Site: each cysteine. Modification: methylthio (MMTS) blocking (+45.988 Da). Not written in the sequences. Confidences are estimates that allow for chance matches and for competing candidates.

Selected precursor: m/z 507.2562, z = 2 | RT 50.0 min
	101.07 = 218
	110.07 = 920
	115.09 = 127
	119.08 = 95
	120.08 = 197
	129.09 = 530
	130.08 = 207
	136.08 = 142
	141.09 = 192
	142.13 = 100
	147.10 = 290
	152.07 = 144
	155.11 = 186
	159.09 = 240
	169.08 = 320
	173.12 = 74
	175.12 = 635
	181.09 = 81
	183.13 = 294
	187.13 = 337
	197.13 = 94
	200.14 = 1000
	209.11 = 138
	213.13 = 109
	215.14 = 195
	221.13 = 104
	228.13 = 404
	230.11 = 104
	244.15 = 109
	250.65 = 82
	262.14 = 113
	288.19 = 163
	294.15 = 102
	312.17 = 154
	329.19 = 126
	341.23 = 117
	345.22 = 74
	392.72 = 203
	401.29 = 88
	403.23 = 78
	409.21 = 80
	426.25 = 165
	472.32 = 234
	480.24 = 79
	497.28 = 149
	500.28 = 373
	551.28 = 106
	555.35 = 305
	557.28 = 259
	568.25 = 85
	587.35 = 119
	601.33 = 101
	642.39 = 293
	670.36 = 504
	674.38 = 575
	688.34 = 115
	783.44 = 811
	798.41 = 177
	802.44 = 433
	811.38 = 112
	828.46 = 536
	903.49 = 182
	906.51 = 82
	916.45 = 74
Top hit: PEVHAAFDK [80%]
Measured neutral mass: 1012.498 Da
Identified fragments:
  262.14 y2
  409.21 y3
  480.24 y4
  551.28 y5
  688.34 y6
  916.45 y8
  294.15 b6-H2O++
  110.07 imm(H)
  120.08 imm(F)

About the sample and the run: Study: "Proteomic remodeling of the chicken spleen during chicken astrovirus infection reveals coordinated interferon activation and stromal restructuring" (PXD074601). Species sampled: Gallus gallus. Sample details: strain: specific-pathogen-free White Leghorn; material: spleen; time: 4 days post-infection. The peptides come from proteins digested with trypsin. Mass spectrometer used: Q Exactive.